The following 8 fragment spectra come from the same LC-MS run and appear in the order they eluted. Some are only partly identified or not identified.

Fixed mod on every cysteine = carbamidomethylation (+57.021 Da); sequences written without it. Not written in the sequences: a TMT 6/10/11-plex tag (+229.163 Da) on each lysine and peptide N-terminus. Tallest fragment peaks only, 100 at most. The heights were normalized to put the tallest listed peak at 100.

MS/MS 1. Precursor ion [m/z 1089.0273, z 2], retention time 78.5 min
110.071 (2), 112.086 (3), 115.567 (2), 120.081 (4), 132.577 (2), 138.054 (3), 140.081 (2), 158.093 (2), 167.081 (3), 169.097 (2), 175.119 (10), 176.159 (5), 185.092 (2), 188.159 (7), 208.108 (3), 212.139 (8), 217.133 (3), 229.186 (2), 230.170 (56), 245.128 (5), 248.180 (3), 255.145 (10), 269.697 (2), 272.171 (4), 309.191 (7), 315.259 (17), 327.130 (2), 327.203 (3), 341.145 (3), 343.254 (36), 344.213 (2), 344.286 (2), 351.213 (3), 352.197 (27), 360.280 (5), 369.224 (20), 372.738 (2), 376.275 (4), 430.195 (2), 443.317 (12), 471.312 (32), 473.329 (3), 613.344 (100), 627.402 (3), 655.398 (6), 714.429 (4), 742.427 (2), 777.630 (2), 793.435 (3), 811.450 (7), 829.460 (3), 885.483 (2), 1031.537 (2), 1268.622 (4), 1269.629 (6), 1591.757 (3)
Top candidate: LQPSSS(+79.97)PENSLDPFPPR
P(correct): 0.80
Not ruled out: LQPSSSPENS(+79.97)LDPFPPR, 0.15
These differ only in where the modification sits.
Interpreted peaks (first sequence): immonium R-NH3 = 112.086; immonium F = 120.081; y1-NH3+ = 158.093; int(PS-H2O) = 167.081; y1+ = 175.119; int(PS) = 185.092; int(PF-CO) = 217.133; whole tag = 230.170; int(PF) = 245.128; y2-NH3+ = 255.145; y2+ = 272.171; a1+ = 315.259; int(PEN) = 341.145; b1+ = 343.254; y3-H2O+ = 351.213; y3-NH3+ = 352.197; y3+ = 369.224; int(NSLD) = 430.195; a2+ = 443.317; b2+ = 471.312; y5+ = 613.344; a4+ = 627.402; b4+ = 655.398; a5+ = 714.429; b5+ = 742.427; b6-H3PO4+ = 811.450; y11+ = 1268.622; y11+ isotope = 1269.629

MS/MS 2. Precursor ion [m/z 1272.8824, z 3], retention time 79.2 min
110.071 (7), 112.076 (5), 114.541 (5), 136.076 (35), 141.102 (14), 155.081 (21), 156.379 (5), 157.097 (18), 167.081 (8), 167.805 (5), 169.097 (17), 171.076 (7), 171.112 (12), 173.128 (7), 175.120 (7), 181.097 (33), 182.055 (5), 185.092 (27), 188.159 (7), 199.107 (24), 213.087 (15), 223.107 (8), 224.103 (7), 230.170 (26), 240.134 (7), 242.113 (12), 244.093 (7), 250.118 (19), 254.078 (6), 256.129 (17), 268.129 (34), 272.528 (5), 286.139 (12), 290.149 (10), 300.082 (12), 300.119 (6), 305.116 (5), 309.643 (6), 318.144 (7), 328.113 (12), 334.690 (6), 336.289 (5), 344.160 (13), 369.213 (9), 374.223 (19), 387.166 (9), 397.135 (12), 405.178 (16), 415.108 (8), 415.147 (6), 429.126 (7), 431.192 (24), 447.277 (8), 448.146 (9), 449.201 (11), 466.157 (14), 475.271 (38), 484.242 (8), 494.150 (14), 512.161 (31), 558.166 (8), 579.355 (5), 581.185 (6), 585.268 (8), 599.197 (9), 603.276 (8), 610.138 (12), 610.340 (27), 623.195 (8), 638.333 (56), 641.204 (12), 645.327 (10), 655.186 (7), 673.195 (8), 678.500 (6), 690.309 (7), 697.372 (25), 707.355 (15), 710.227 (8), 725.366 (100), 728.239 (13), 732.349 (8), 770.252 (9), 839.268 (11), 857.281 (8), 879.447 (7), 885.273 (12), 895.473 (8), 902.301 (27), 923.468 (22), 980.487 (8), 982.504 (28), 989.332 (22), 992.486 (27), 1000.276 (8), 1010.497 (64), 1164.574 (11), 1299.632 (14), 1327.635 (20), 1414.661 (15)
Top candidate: GSTYSPTSPGYSPTSPTYSLTSPAISPDDS(+79.97)DEEN
P(correct): 0.80
Not ruled out: GSTYSPTSPGYSPTSPTYSLTSPAIS(+79.97)PDDSDEEN, 0.05
These differ only in where the modification sits.
Interpreted peaks (first sequence): immonium Y = 136.076; int(SPG-H2O) = 224.103; whole tag = 230.170; int(SPG) = 242.113; y2-H2O+ = 244.093; int(SPA) = 256.129; int(SPT-H2O) = 268.129; int(SPT) = 286.139; int(SPD) = 300.119; int(PGY) = 318.144; int(PDD) = 328.113; int(SPAI) = 369.213; b2+ = 374.223; int(SPGY) = 405.178; int(SPDD) = 415.147; a3+ = 447.277; int(TYSP) = 449.201; b3+ = 475.271; int(PTSPT) = 484.242; int(PTSPGY) = 603.276; int(PDDS(+79.97)D) = 610.138; a4+ = 610.340; b4+ = 638.333; a5+ = 697.372; b5-H2O+ = 707.355; b5+ = 725.366; a7+ = 895.473; y8-H3PO4+ = 902.301; b7+ = 923.468; a8+ = 982.504; y9-H3PO4+ = 989.332; b8-H2O+ = 992.486; y8+ = 1000.276; b8+ = 1010.497; b10+ = 1164.574; a11+ = 1299.632; b11+ = 1327.635; b12+ = 1414.661

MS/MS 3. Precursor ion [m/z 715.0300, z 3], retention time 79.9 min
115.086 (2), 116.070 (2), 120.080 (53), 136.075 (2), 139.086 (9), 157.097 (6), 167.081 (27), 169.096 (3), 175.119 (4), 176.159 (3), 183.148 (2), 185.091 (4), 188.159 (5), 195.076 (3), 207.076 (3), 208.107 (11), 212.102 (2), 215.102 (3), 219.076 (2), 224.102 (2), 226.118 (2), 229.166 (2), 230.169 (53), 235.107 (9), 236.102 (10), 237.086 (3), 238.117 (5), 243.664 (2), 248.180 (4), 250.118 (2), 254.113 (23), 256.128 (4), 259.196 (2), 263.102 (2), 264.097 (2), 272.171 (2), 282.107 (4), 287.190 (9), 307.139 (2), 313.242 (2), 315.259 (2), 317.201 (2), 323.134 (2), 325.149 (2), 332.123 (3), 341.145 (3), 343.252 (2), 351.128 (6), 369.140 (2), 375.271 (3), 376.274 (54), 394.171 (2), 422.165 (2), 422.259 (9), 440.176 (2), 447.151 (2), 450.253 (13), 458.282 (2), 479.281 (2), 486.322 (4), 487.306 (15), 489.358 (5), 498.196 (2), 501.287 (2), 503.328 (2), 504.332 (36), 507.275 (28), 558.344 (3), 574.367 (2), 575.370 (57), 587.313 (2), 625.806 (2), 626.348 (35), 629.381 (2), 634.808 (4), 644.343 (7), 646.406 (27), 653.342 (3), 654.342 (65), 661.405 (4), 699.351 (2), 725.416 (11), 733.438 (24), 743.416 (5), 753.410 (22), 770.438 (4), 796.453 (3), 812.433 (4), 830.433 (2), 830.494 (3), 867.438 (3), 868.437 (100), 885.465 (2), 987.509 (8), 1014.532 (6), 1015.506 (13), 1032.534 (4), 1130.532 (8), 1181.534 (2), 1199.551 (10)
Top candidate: VEADVS(+79.97)LPSM(+15.99)QGDLK
P(correct): 0.45
Not ruled out: VEADVSLPS(+79.97)M(+15.99)QGDLK, 0.40
These differ only in where the modification sits.
Interpreted peaks (first sequence): whole tag = 230.169; y1+ = 376.274; b2+ = 458.282; y2+ = 489.358; b4+ = 644.343; y4+ = 661.405; b5+ = 743.416; b6-H3PO4+ = 812.433

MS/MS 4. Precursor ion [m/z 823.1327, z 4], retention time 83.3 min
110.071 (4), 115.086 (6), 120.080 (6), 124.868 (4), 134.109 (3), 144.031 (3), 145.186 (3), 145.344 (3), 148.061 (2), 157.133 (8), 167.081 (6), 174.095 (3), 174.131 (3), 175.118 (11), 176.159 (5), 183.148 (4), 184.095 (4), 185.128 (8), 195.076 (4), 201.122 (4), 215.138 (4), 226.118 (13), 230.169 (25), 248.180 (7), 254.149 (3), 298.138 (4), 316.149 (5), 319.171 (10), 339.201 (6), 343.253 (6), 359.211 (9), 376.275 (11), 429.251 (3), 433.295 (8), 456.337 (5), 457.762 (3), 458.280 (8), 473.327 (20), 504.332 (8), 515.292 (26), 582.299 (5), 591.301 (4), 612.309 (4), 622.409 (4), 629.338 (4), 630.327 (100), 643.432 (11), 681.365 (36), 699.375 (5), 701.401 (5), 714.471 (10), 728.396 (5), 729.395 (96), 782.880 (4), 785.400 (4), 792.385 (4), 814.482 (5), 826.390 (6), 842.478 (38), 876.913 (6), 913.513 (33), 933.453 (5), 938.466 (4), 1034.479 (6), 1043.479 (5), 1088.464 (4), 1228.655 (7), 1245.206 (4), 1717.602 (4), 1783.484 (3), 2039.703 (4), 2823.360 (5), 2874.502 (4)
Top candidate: EVGDVIALSDITS(+79.97)SGAADRSQEPS(+79.97)PVGSR
P(correct): 0.30
Not ruled out: EVGDVIALSDITSS(+79.97)GAADRSQEPS(+79.97)PVGSR, 0.25; EVGDVIALSDIT(+79.97)SSGAADRSQEPS(+79.97)PVGSR, 0.25
These differ only in where the modification sits.
Interpreted peaks (first sequence): int(IA-CO) = 157.133; y1+ = 175.118; int(IA) = 185.128; int(LS) = 201.122; int(IT) = 215.138; whole tag = 230.169; int(PVG) = 254.149; int(LSD-H2O) = 298.138; int(LSD) = 316.149; y3+ = 319.171; b1+ = 359.211; b2+ = 458.280; y11-H3PO4++ = 591.301; b4+ = 630.327; y7-H3PO4+ = 681.365; a5+ = 701.401; b5+ = 729.395; a6+ = 814.482; b6+ = 842.478; b7+ = 913.513; y9-H3PO4+ = 938.466; b10+ = 1228.655

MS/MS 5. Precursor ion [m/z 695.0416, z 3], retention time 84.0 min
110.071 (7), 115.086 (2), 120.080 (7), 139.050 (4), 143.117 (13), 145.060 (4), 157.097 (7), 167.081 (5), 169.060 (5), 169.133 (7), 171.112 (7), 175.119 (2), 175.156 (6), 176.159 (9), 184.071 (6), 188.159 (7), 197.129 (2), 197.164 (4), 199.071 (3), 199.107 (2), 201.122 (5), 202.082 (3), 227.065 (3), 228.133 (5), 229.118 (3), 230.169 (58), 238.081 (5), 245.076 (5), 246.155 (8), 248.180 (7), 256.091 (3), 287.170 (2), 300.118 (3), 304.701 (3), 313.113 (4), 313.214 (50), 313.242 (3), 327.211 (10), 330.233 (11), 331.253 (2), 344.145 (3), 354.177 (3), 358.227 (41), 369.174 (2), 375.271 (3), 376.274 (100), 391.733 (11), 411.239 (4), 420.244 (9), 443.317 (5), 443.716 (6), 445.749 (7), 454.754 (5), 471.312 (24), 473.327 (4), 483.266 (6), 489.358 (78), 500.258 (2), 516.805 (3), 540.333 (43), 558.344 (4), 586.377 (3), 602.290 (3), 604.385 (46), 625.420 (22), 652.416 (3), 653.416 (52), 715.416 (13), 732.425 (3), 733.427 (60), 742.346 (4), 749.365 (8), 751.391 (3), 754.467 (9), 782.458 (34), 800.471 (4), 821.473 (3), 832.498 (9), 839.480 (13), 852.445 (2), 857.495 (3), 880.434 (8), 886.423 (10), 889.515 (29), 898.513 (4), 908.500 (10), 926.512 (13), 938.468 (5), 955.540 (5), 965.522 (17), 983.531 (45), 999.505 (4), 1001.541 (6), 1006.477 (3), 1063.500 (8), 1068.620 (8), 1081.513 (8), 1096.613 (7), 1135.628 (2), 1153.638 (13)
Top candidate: QLS(+79.97)LEGSGLGVEDLK
P(correct): 0.99
Interpreted peaks: int(GL-CO) = 143.117; int(GS) = 145.060; int(GV) = 157.097; int(GL) = 171.112; int(GSG-H2O) = 184.071; int(VE-CO) = 201.122; int(GSG) = 202.082; int(ED-H2O) = 227.065; int(GLG) = 228.133; int(VE) = 229.118; whole tag = 230.169; int(ED) = 245.076; a1+ = 330.233; int(VED) = 344.145; b1+ = 358.227; y1+ = 376.274; a2+ = 443.317; b2+ = 471.312; y2+ = 489.358; b3-H3PO4+ = 540.333; y3-H2O+ = 586.377; y3+ = 604.385; b4-H3PO4+ = 653.416; y4-H2O+ = 715.416; y4+ = 733.427; b4+ = 751.391; b5-H3PO4+ = 782.458; y5+ = 832.498; b6-H3PO4+ = 839.480; a5+ = 852.445; b5+ = 880.434; y6+ = 889.515; b7-H3PO4+ = 926.512; b8-H3PO4+ = 983.531; b7-H2O+ = 1006.477; b8-H2O+ = 1063.500; b8+ = 1081.513; b9-H3PO4+ = 1096.613; b10-H3PO4+ = 1153.638

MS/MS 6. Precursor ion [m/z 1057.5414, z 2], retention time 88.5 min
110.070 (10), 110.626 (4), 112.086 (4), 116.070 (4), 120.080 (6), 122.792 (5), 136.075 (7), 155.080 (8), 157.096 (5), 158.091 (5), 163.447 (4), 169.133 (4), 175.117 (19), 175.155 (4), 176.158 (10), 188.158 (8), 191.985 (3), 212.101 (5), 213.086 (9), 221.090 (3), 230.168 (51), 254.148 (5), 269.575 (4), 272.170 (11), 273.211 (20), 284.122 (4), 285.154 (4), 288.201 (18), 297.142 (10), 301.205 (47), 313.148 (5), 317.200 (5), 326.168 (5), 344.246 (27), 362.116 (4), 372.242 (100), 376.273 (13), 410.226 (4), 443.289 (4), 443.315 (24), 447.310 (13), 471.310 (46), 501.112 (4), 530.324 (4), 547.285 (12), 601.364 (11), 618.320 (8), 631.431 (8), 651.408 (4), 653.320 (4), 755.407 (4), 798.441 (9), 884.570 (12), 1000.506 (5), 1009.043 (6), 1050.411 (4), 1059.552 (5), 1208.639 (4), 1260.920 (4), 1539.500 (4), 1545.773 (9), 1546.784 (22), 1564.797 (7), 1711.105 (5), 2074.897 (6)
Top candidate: AAVPS(+79.97)GASTGIYEALELR
P(correct): 0.50
Not ruled out: AAVPSGAS(+79.97)TGIYEALELR, 0.25; AAVPSGAST(+79.97)GIYEALELR, 0.15
These differ only in where the modification sits.
Interpreted peaks (first sequence): immonium R-NH3 = 112.086; immonium Y = 136.075; y1-NH3+ = 158.091; y1+ = 175.117; whole tag = 230.168; a1+ = 273.211; y2+ = 288.201; b1+ = 301.205; a2+ = 344.246; b2+ = 372.242; a3+ = 443.315; b3+ = 471.310; y4+ = 530.324; y5+ = 601.364; y15-H3PO4+ = 1545.773

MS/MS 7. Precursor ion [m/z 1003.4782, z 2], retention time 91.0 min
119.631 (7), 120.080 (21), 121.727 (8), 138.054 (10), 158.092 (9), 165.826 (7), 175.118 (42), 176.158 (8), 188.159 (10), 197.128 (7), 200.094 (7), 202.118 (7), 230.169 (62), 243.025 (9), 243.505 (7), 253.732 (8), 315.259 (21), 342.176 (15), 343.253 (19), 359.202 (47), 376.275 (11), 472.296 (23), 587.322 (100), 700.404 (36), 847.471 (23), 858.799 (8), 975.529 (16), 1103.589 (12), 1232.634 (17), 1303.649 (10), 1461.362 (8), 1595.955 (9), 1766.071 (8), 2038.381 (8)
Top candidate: LEDIFQQEFST(+79.97)PSR
P(correct): 0.80
Not ruled out: LEDIFQQEFS(+79.97)TPSR, 0.20
These differ only in where the modification sits.
Interpreted peaks (first sequence): immonium F = 120.080; y1-NH3+ = 158.092; y1+ = 175.118; whole tag = 230.169; a1+ = 315.259; y3-NH3+ = 342.176; b1+ = 343.253; y3+ = 359.202; b2+ = 472.296; b3+ = 587.322; b4+ = 700.404; b5+ = 847.471; b6+ = 975.529; b7+ = 1103.589; b8+ = 1232.634

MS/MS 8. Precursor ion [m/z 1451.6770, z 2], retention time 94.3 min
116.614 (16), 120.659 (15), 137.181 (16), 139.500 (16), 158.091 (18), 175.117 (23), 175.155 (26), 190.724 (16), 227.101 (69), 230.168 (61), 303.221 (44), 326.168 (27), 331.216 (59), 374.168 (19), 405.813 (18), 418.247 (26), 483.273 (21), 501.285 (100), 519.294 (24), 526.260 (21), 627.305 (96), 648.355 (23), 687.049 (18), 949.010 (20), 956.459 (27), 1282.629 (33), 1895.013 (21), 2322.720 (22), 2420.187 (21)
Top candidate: TSTFCGT(+79.97)PEFLAPEVLTDTSYTR
P(correct): 0.70
Not ruled out: TST(+79.97)FCGTPEFLAPEVLTDTSYTR, 0.15
These differ only in where the modification sits.
Interpreted peaks (first sequence): y1-NH3+ = 158.091; y1+ = 175.117; int(PE) = 227.101; whole tag = 230.168; a1+ = 303.221; int(PEV) = 326.168; b1+ = 331.216; int(PEF) = 374.168; b2+ = 418.247; b3-H2O+ = 501.285; b3+ = 519.294; y4+ = 526.260; y5+ = 627.305; b4-H2O+ = 648.355; y8+ = 956.459

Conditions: Source species: Homo sapiens. Sample details: strain: KKU-100; material: biliary tract cancer cells; extract: IMAC phosphopeptide enrichment. enzyme=trypsin. The measurements were made on Q Exactive.